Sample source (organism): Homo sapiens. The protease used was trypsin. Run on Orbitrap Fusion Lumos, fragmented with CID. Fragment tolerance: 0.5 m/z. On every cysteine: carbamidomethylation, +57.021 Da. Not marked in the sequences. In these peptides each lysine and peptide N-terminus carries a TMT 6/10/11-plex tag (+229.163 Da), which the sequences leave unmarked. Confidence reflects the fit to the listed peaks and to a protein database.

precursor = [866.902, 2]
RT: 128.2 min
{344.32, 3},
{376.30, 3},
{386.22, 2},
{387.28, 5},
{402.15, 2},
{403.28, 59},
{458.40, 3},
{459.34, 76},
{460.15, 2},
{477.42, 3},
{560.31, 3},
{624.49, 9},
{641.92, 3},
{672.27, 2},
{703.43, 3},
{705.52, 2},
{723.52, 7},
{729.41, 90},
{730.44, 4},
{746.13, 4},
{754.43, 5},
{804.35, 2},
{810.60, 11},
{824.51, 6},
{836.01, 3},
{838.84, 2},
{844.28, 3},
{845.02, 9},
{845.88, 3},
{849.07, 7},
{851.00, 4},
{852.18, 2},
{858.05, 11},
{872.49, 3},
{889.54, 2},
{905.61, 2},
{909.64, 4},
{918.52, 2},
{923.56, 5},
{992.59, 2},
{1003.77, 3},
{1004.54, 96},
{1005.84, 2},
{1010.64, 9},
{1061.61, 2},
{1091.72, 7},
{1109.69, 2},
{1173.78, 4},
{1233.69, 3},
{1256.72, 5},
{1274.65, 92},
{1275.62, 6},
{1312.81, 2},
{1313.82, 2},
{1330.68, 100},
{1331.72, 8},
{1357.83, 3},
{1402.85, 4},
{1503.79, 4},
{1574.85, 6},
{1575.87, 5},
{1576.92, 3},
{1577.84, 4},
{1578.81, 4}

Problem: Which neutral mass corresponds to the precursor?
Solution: 1731.789 Da, where the mass equals 2 times (m/z − 1.00728).

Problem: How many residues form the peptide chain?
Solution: Number of residues: 14.

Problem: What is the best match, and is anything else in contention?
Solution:
* GGDPFWDGPGDPMR (secure, 99%)

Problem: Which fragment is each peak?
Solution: b2 (344.32) | y3-NH3 (386.22) | y3 (403.28) | b3 (459.34) | b3 13C (460.15) | b5 (703.43) | y7 (729.41) | y7 13C (730.44) | p-H2O²⁺ (858.05) | b6-NH3 (872.49) | b6 (889.54) | b7 (1004.54) | b8 (1061.61) | y11-H2O (1256.72) | y11 (1274.65) | y11 13C (1275.62) | b11 (1330.68) | b11 13C (1331.72)

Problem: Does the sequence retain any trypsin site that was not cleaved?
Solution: Missed cleavages: none.

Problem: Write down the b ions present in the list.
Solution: b2, b3, b5, b6, b7, b8 and b11.